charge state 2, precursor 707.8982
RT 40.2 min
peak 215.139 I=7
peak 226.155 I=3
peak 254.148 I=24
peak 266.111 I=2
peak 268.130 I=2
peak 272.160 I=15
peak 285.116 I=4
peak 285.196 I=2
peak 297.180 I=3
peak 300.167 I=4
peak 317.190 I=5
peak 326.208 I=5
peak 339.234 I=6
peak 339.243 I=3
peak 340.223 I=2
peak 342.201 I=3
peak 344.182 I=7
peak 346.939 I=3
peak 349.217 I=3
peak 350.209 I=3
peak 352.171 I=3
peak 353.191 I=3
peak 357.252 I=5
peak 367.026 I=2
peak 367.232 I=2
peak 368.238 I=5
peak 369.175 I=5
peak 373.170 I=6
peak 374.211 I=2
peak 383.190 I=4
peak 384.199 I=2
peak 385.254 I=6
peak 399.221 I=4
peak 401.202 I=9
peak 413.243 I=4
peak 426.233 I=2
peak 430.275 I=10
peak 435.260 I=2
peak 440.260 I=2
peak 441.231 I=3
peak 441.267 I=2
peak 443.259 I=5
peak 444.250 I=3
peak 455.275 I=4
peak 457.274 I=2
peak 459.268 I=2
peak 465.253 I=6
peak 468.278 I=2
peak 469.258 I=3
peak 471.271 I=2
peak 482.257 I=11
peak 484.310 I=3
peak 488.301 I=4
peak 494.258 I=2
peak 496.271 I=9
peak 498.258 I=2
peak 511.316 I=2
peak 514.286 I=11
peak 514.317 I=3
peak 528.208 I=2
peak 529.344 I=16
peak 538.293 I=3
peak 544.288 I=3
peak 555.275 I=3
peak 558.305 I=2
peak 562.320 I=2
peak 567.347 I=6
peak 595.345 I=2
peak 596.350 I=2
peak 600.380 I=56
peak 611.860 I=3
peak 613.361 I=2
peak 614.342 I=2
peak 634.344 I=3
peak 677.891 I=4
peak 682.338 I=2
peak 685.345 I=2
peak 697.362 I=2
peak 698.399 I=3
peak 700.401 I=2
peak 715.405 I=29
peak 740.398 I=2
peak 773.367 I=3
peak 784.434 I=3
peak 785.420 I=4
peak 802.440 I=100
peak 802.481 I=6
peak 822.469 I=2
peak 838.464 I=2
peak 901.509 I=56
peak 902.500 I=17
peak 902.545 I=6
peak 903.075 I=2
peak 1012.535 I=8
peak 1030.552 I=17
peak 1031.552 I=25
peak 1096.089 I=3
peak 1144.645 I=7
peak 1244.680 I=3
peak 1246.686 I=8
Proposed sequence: GITLEVSDAVLAAR [99%]
PTMs: none; Monoisotopic mass: 1413.7827 Da; Mass error: -0.6 ppm; Bond coverage: 10 of 13; Protein match: Dihydroxy-acid dehydratase (ilvD, B8H367); Position in protein: 555-568; Protein's organism: Caulobacter vibrioides; Measured neutral mass: 1413.782 Da
Peak assignments:
215.139,internal IT
254.148,b(3)-18
272.160,b(3)
300.167,y(3)-17
317.190,y(3)
342.201,internal LEV
344.182,internal TLE
367.232,b(4)-18
373.170,internal VSDA
399.221,internal DAVL
413.243,y(4)-17
430.275,y(4)
496.271,b(5)-18
514.286,b(5)
529.344,y(5)
595.345,b(6)-18
600.380,y(6)
613.361,b(6)
715.405,y(7)
784.434,y(8)-18
785.420,y(8)-17
802.440,y(8)
901.509,y(9)
1012.535,y(10)-18
1030.552,y(10)
1244.680,y(12)

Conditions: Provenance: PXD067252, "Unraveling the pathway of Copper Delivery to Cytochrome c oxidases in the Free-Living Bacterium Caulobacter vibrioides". Source organism: Caulobacter vibrioides NA1000. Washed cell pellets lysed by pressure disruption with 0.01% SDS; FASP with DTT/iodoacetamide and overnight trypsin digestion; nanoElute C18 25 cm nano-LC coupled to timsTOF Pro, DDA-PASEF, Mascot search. Conditions of this sample: strain: NA1000; material: whole cells. The protein sample was treated with trypsin for digestion. Measurements were performed with timsTOF Pro as the instrument.